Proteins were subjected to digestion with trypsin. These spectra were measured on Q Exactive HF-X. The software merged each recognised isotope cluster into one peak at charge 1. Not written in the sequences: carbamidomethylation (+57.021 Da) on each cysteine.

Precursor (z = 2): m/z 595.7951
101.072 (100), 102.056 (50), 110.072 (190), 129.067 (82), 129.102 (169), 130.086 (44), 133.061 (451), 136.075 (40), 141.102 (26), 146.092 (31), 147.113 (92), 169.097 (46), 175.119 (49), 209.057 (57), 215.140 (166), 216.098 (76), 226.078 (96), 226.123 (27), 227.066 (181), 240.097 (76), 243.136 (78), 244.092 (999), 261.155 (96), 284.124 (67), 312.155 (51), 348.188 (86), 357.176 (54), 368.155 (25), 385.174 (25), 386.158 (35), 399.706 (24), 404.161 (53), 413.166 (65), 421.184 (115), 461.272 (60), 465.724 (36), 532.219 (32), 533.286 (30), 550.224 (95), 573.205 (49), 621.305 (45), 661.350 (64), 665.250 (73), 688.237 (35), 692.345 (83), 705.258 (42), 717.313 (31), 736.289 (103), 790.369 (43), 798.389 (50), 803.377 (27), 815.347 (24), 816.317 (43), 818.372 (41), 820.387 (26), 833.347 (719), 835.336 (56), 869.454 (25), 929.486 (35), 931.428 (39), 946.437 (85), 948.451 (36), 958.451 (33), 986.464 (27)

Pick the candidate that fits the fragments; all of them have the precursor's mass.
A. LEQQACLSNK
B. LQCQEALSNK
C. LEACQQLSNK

Answer: A
Matching b and y ions: 9 for A, 5 for B and 6 for C.

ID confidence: 0.99
Peak annotations: 101.072 = Q immonium, 102.056 = E immonium, 129.102 = y1-H2O, 130.086 = y1-NH3, 147.113 = y1, 215.140 = a2, 243.136 = b2, 261.155 = y2, 348.188 = y3, 461.272 = y4, 465.724 = y8-H2O²⁺, 621.305 = y5, 692.345 = y6, 803.377 = y7-NH3, 820.387 = y7, 931.428 = y8-NH3, 948.451 = y8